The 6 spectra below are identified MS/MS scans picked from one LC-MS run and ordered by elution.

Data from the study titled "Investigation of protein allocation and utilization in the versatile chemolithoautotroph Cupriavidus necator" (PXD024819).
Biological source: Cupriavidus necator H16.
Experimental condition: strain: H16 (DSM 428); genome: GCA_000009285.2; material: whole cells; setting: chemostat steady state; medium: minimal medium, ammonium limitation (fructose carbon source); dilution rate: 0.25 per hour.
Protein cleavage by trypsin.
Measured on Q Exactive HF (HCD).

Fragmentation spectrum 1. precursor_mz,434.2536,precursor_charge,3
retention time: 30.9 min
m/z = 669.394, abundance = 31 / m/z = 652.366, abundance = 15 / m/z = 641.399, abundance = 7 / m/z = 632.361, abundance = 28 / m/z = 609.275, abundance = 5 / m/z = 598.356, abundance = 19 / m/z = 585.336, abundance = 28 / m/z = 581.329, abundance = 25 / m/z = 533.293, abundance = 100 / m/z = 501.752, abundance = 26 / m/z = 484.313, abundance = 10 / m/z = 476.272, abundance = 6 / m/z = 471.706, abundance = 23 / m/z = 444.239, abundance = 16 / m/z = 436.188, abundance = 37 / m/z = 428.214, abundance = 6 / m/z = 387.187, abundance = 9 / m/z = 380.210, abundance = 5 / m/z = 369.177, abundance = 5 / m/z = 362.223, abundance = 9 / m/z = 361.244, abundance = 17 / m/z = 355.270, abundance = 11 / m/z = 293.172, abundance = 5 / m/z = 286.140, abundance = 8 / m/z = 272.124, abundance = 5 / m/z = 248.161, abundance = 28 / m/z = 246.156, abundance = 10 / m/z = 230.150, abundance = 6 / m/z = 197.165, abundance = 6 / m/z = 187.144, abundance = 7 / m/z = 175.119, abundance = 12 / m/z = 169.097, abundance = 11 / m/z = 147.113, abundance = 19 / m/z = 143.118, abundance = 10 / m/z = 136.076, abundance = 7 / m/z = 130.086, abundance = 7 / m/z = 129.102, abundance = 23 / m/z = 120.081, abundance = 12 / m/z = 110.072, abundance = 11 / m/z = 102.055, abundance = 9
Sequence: KIIENAVGDLTK (prob. 0.99)
Bond coverage: 9 of 11 | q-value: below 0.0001
Fragment assignments:
m/z = 669.394, abundance = 31, annotation = b6 / m/z = 652.366, abundance = 15, annotation = b6-NH3 / m/z = 641.399, abundance = 7, annotation = a6 / m/z = 632.361, abundance = 28, annotation = y6 / m/z = 609.275, abundance = 5, annotation = none / m/z = 598.356, abundance = 19, annotation = b5 / m/z = 585.336, abundance = 28, annotation = none / m/z = 581.329, abundance = 25, annotation = b5-NH3 / m/z = 533.293, abundance = 100, annotation = y5 / m/z = 501.752, abundance = 26, annotation = none / m/z = 484.313, abundance = 10, annotation = b4 / m/z = 476.272, abundance = 6, annotation = y4 / m/z = 471.706, abundance = 23, annotation = none / m/z = 444.239, abundance = 16, annotation = none / m/z = 436.188, abundance = 37, annotation = none / m/z = 428.214, abundance = 6, annotation = internal-IENA / m/z = 387.187, abundance = 9, annotation = internal-GDLT / m/z = 380.210, abundance = 5, annotation = none / m/z = 369.177, abundance = 5, annotation = none / m/z = 362.223, abundance = 9, annotation = none / m/z = 361.244, abundance = 17, annotation = y3 / m/z = 355.270, abundance = 11, annotation = b3 / m/z = 293.172, abundance = 5, annotation = none / m/z = 286.140, abundance = 8, annotation = internal-GDL / m/z = 272.124, abundance = 5, annotation = internal-VGD / m/z = 248.161, abundance = 28, annotation = y2 / m/z = 246.156, abundance = 10, annotation = none / m/z = 230.150, abundance = 6, annotation = y2-H2O / m/z = 197.165, abundance = 6, annotation = none / m/z = 187.144, abundance = 7, annotation = none / m/z = 175.119, abundance = 12, annotation = none / m/z = 169.097, abundance = 11, annotation = none / m/z = 147.113, abundance = 19, annotation = y1 / m/z = 143.118, abundance = 10, annotation = none / m/z = 136.076, abundance = 7, annotation = none / m/z = 130.086, abundance = 7, annotation = y1-NH3 / m/z = 129.102, abundance = 23, annotation = y1-H2O / m/z = 120.081, abundance = 12, annotation = none / m/z = 110.072, abundance = 11, annotation = none / m/z = 102.055, abundance = 9, annotation = imm E

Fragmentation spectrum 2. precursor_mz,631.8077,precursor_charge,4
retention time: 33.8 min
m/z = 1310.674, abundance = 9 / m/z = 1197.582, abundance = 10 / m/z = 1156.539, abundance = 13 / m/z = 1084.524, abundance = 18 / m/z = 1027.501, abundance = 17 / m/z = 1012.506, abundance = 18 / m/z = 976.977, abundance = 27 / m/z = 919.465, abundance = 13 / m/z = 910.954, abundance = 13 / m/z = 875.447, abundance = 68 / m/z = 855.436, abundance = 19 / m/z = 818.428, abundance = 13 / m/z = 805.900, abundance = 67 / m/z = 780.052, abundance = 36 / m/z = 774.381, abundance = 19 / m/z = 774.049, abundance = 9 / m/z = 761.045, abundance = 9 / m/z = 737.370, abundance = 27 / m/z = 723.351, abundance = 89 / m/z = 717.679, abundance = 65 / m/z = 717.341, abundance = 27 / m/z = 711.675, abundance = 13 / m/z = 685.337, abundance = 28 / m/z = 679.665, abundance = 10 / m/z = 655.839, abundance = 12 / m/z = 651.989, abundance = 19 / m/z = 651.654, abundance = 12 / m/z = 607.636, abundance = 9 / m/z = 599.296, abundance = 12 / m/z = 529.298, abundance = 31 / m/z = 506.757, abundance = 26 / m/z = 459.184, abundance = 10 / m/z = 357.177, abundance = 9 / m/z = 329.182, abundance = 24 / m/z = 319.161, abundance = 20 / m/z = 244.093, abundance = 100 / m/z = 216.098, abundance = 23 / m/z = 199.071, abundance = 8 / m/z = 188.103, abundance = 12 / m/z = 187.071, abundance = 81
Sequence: DAGINTDQVHYLNAHGTSTPLGDK (prob. 0.99)
Bond coverage: 16 of 23 | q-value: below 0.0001
Fragment assignments:
m/z = 1310.674, abundance = 9, annotation = y13 / m/z = 1197.582, abundance = 10, annotation = y12 / m/z = 1156.539, abundance = 13, annotation = none / m/z = 1084.524, abundance = 18, annotation = y20++ / m/z = 1027.501, abundance = 17, annotation = y19++ / m/z = 1012.506, abundance = 18, annotation = y10 / m/z = 976.977, abundance = 27, annotation = y18++ / m/z = 919.465, abundance = 13, annotation = y17++ / m/z = 910.954, abundance = 13, annotation = y17-NH3++ / m/z = 875.447, abundance = 68, annotation = y9 / m/z = 855.436, abundance = 19, annotation = y16++ / m/z = 818.428, abundance = 13, annotation = y8 / m/z = 805.900, abundance = 67, annotation = y15++ / m/z = 780.052, abundance = 36, annotation = y22+++ / m/z = 774.381, abundance = 19, annotation = none / m/z = 774.049, abundance = 9, annotation = none / m/z = 761.045, abundance = 9, annotation = y21+++ / m/z = 737.370, abundance = 27, annotation = y14++ / m/z = 723.351, abundance = 89, annotation = y20+++ / m/z = 717.679, abundance = 65, annotation = none / m/z = 717.341, abundance = 27, annotation = none / m/z = 711.675, abundance = 13, annotation = none / m/z = 685.337, abundance = 28, annotation = y19+++ / m/z = 679.665, abundance = 10, annotation = none / m/z = 655.839, abundance = 12, annotation = y13++ / m/z = 651.989, abundance = 19, annotation = y18+++ 13C / m/z = 651.654, abundance = 12, annotation = y18+++ / m/z = 607.636, abundance = 9, annotation = none / m/z = 599.296, abundance = 12, annotation = y12++ / m/z = 529.298, abundance = 31, annotation = y5 / m/z = 506.757, abundance = 26, annotation = y10++ / m/z = 459.184, abundance = 10, annotation = internal-NTDQ / m/z = 357.177, abundance = 9, annotation = b4 / m/z = 329.182, abundance = 24, annotation = a4 / m/z = 319.161, abundance = 20, annotation = y3 / m/z = 244.093, abundance = 100, annotation = b3 / m/z = 216.098, abundance = 23, annotation = a3 / m/z = 199.071, abundance = 8, annotation = none / m/z = 188.103, abundance = 12, annotation = none / m/z = 187.071, abundance = 81, annotation = b2

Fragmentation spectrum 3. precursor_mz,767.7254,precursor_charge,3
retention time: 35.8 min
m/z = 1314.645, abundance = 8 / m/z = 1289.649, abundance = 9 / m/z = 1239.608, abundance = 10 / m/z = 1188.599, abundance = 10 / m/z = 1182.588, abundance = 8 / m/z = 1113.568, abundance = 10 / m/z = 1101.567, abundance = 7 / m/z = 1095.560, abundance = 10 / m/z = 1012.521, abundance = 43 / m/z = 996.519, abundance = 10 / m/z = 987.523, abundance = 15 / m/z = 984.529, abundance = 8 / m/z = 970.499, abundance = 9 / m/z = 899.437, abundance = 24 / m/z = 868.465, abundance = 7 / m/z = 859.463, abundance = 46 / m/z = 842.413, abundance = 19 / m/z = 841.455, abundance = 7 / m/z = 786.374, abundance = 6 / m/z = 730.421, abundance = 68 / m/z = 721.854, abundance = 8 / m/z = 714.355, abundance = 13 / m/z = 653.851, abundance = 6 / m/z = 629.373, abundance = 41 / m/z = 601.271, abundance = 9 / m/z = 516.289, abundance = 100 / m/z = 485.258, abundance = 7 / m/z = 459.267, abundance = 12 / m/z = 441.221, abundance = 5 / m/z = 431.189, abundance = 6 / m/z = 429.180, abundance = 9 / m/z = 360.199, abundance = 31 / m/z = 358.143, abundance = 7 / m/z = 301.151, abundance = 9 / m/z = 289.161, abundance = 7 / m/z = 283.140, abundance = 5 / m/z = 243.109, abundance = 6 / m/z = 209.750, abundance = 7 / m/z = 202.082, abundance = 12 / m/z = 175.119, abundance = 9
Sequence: NSVYHLQGITSNQETIGVANR (prob. 0.99)
Bond coverage: 18 of 20 | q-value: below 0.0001
Fragment assignments:
m/z = 1314.645, abundance = 8, annotation = b12 / m/z = 1289.649, abundance = 9, annotation = y12 / m/z = 1239.608, abundance = 10, annotation = none / m/z = 1188.599, abundance = 10, annotation = y11 / m/z = 1182.588, abundance = 8, annotation = b11-H2O / m/z = 1113.568, abundance = 10, annotation = b10 / m/z = 1101.567, abundance = 7, annotation = y10 / m/z = 1095.560, abundance = 10, annotation = b10-H2O / m/z = 1012.521, abundance = 43, annotation = b9 / m/z = 996.519, abundance = 10, annotation = none / m/z = 987.523, abundance = 15, annotation = y9 / m/z = 984.529, abundance = 8, annotation = a9 / m/z = 970.499, abundance = 9, annotation = y9-NH3 / m/z = 899.437, abundance = 24, annotation = b8 / m/z = 868.465, abundance = 7, annotation = none / m/z = 859.463, abundance = 46, annotation = y8 / m/z = 842.413, abundance = 19, annotation = b7 / m/z = 841.455, abundance = 7, annotation = y8-H2O / m/z = 786.374, abundance = 6, annotation = b14++ / m/z = 730.421, abundance = 68, annotation = y7 / m/z = 721.854, abundance = 8, annotation = b13++ / m/z = 714.355, abundance = 13, annotation = b6 / m/z = 653.851, abundance = 6, annotation = none / m/z = 629.373, abundance = 41, annotation = y6 / m/z = 601.271, abundance = 9, annotation = b5 / m/z = 516.289, abundance = 100, annotation = y5 / m/z = 485.258, abundance = 7, annotation = y9-H2O++ / m/z = 459.267, abundance = 12, annotation = y4 / m/z = 441.221, abundance = 5, annotation = b8-H2O++ / m/z = 431.189, abundance = 6, annotation = internal-TSNQ / m/z = 429.180, abundance = 9, annotation = none / m/z = 360.199, abundance = 31, annotation = y3 / m/z = 358.143, abundance = 7, annotation = none / m/z = 301.151, abundance = 9, annotation = b3 / m/z = 289.161, abundance = 7, annotation = y2 / m/z = 283.140, abundance = 5, annotation = b3-H2O / m/z = 243.109, abundance = 6, annotation = internal-NQ / m/z = 209.750, abundance = 7, annotation = none / m/z = 202.082, abundance = 12, annotation = b2 / m/z = 175.119, abundance = 9, annotation = y1

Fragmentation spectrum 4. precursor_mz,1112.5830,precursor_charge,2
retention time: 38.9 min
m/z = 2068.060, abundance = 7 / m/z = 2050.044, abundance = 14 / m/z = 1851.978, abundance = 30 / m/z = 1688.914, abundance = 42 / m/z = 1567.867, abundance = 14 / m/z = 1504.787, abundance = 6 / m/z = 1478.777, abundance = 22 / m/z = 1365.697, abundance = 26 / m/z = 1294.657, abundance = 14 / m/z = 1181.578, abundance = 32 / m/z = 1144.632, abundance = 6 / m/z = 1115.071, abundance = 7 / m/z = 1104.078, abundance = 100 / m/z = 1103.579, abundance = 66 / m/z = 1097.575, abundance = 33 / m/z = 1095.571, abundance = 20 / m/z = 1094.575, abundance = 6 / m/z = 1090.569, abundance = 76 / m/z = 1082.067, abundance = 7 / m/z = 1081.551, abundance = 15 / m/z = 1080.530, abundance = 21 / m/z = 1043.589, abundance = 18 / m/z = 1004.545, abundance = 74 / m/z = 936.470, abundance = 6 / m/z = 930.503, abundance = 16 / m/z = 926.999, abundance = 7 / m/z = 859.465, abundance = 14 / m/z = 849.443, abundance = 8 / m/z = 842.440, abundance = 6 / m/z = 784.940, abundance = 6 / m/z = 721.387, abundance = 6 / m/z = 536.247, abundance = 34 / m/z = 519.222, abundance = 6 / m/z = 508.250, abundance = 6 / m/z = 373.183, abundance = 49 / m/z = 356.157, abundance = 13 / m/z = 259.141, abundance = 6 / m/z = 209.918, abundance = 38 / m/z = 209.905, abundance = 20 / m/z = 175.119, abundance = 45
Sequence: SERYPIIAITGSSGAGTTSVTR (prob. 0.99)
Bond coverage: 12 of 21 | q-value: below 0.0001
Fragment assignments:
m/z = 2068.060, abundance = 7, annotation = none / m/z = 2050.044, abundance = 14, annotation = b21 / m/z = 1851.978, abundance = 30, annotation = y19 / m/z = 1688.914, abundance = 42, annotation = y18 / m/z = 1567.867, abundance = 14, annotation = none / m/z = 1504.787, abundance = 6, annotation = none / m/z = 1478.777, abundance = 22, annotation = y16 / m/z = 1365.697, abundance = 26, annotation = y15 / m/z = 1294.657, abundance = 14, annotation = y14 / m/z = 1181.578, abundance = 32, annotation = y13 / m/z = 1144.632, abundance = 6, annotation = b10 / m/z = 1115.071, abundance = 7, annotation = none / m/z = 1104.078, abundance = 100, annotation = parent-NH3++ / m/z = 1103.579, abundance = 66, annotation = parent-H2O++ / m/z = 1097.575, abundance = 33, annotation = none / m/z = 1095.571, abundance = 20, annotation = none / m/z = 1094.575, abundance = 6, annotation = none / m/z = 1090.569, abundance = 76, annotation = none / m/z = 1082.067, abundance = 7, annotation = none / m/z = 1081.551, abundance = 15, annotation = none / m/z = 1080.530, abundance = 21, annotation = y12 / m/z = 1043.589, abundance = 18, annotation = b9 / m/z = 1004.545, abundance = 74, annotation = y20++ / m/z = 936.470, abundance = 6, annotation = y10 / m/z = 930.503, abundance = 16, annotation = b8 / m/z = 926.999, abundance = 7, annotation = none / m/z = 859.465, abundance = 14, annotation = b7 / m/z = 849.443, abundance = 8, annotation = y9 / m/z = 842.440, abundance = 6, annotation = b7-NH3 / m/z = 784.940, abundance = 6, annotation = none / m/z = 721.387, abundance = 6, annotation = y7 / m/z = 536.247, abundance = 34, annotation = b4 / m/z = 519.222, abundance = 6, annotation = b4-NH3 / m/z = 508.250, abundance = 6, annotation = a4 / m/z = 373.183, abundance = 49, annotation = b3 / m/z = 356.157, abundance = 13, annotation = b3-NH3 / m/z = 259.141, abundance = 6, annotation = y2-NH3 / m/z = 209.918, abundance = 38, annotation = none / m/z = 209.905, abundance = 20, annotation = none / m/z = 175.119, abundance = 45, annotation = y1

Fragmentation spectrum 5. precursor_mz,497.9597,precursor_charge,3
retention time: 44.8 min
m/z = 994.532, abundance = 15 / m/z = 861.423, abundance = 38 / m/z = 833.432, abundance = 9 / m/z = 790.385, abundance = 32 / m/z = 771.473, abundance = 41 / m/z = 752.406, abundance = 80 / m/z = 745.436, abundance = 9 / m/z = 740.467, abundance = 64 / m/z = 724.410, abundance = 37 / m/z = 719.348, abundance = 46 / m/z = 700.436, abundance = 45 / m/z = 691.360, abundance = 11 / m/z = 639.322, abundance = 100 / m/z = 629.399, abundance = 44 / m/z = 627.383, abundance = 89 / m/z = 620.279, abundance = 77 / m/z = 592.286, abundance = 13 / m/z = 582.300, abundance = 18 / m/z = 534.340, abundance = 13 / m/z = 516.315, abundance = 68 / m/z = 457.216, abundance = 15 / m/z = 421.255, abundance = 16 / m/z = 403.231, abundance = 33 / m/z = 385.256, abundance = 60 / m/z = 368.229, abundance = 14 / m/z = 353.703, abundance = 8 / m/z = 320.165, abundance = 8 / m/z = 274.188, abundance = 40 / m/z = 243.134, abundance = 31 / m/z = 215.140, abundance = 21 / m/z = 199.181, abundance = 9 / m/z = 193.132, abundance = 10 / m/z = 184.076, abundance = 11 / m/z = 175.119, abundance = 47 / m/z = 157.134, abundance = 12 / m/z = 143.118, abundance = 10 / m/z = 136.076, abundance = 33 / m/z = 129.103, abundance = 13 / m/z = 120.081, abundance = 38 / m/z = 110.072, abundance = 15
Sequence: ARPAADGILELPLR (prob. 0.99)
Bond coverage: 7 of 13 | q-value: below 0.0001
Fragment assignments:
m/z = 994.532, abundance = 15, annotation = b10 / m/z = 861.423, abundance = 38, annotation = none / m/z = 833.432, abundance = 9, annotation = none / m/z = 790.385, abundance = 32, annotation = none / m/z = 771.473, abundance = 41, annotation = none / m/z = 752.406, abundance = 80, annotation = b8 / m/z = 745.436, abundance = 9, annotation = none / m/z = 740.467, abundance = 64, annotation = y6 / m/z = 724.410, abundance = 37, annotation = a8 / m/z = 719.348, abundance = 46, annotation = none / m/z = 700.436, abundance = 45, annotation = none / m/z = 691.360, abundance = 11, annotation = none / m/z = 639.322, abundance = 100, annotation = b7 / m/z = 629.399, abundance = 44, annotation = none / m/z = 627.383, abundance = 89, annotation = y5 / m/z = 620.279, abundance = 77, annotation = none / m/z = 592.286, abundance = 13, annotation = none / m/z = 582.300, abundance = 18, annotation = b6 / m/z = 534.340, abundance = 13, annotation = none / m/z = 516.315, abundance = 68, annotation = none / m/z = 457.216, abundance = 15, annotation = none / m/z = 421.255, abundance = 16, annotation = none / m/z = 403.231, abundance = 33, annotation = none / m/z = 385.256, abundance = 60, annotation = y3 / m/z = 368.229, abundance = 14, annotation = y3-NH3 / m/z = 353.703, abundance = 8, annotation = none / m/z = 320.165, abundance = 8, annotation = b7++ / m/z = 274.188, abundance = 40, annotation = none / m/z = 243.134, abundance = 31, annotation = none / m/z = 215.140, abundance = 21, annotation = none / m/z = 199.181, abundance = 9, annotation = none / m/z = 193.132, abundance = 10, annotation = y3++ / m/z = 184.076, abundance = 11, annotation = none / m/z = 175.119, abundance = 47, annotation = y1 / m/z = 157.134, abundance = 12, annotation = none / m/z = 143.118, abundance = 10, annotation = none / m/z = 136.076, abundance = 33, annotation = none / m/z = 129.103, abundance = 13, annotation = none / m/z = 120.081, abundance = 38, annotation = none / m/z = 110.072, abundance = 15, annotation = none
Looks chimeric with: NRDAYVAALLEVR, 3+, precursor 497.28. Ions: y2 274.188, y3 403.231, b4 457.216, y4 516.315, b5 620.279, y5 629.399, y6 700.436, b6 719.348, y7 771.473, b7 790.385, b8 861.423

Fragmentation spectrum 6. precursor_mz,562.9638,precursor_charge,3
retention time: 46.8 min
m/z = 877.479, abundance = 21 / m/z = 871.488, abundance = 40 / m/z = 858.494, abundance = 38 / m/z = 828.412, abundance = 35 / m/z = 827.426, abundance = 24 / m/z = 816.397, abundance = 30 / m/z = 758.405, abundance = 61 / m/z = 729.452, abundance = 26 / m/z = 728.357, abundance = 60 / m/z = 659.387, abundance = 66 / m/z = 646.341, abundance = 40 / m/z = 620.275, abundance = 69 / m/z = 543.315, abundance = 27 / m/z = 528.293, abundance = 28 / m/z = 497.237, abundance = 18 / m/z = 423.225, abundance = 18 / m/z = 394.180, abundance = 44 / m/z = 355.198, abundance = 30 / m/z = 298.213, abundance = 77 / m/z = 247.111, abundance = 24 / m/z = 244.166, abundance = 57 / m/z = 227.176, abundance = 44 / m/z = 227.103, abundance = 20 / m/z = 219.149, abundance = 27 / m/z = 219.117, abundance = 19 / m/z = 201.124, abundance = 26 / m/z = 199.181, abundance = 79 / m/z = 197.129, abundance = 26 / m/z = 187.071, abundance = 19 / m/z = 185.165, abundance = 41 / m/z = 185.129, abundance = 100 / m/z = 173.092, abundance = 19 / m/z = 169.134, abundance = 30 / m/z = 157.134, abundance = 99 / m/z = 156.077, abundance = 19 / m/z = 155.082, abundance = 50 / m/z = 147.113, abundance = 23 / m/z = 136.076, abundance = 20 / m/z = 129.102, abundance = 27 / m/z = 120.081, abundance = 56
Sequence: M(ox)VFPEPVISQAVEPK (prob. 0.99)
Bond coverage: 8 of 14 | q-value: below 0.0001
Fragment assignments:
m/z = 877.479, abundance = 21, annotation = none / m/z = 871.488, abundance = 40, annotation = y8 / m/z = 858.494, abundance = 38, annotation = none / m/z = 828.412, abundance = 35, annotation = none / m/z = 827.426, abundance = 24, annotation = none / m/z = 816.397, abundance = 30, annotation = b7 / m/z = 758.405, abundance = 61, annotation = y7 / m/z = 729.452, abundance = 26, annotation = none / m/z = 728.357, abundance = 60, annotation = none / m/z = 659.387, abundance = 66, annotation = none / m/z = 646.341, abundance = 40, annotation = none / m/z = 620.275, abundance = 69, annotation = b5 / m/z = 543.315, abundance = 27, annotation = y5 / m/z = 528.293, abundance = 28, annotation = none / m/z = 497.237, abundance = 18, annotation = none / m/z = 423.225, abundance = 18, annotation = internal-PEPV / m/z = 394.180, abundance = 44, annotation = b3 / m/z = 355.198, abundance = 30, annotation = y3-H2O / m/z = 298.213, abundance = 77, annotation = none / m/z = 247.111, abundance = 24, annotation = b2 / m/z = 244.166, abundance = 57, annotation = y2 / m/z = 227.176, abundance = 44, annotation = none / m/z = 227.103, abundance = 20, annotation = none / m/z = 219.149, abundance = 27, annotation = none / m/z = 219.117, abundance = 19, annotation = a2 / m/z = 201.124, abundance = 26, annotation = none / m/z = 199.181, abundance = 79, annotation = none / m/z = 197.129, abundance = 26, annotation = none / m/z = 187.071, abundance = 19, annotation = none / m/z = 185.165, abundance = 41, annotation = none / m/z = 185.129, abundance = 100, annotation = none / m/z = 173.092, abundance = 19, annotation = none / m/z = 169.134, abundance = 30, annotation = none / m/z = 157.134, abundance = 99, annotation = none / m/z = 156.077, abundance = 19, annotation = none / m/z = 155.082, abundance = 50, annotation = none / m/z = 147.113, abundance = 23, annotation = y1 / m/z = 136.076, abundance = 20, annotation = none / m/z = 129.102, abundance = 27, annotation = y1-H2O / m/z = 120.081, abundance = 56, annotation = imm F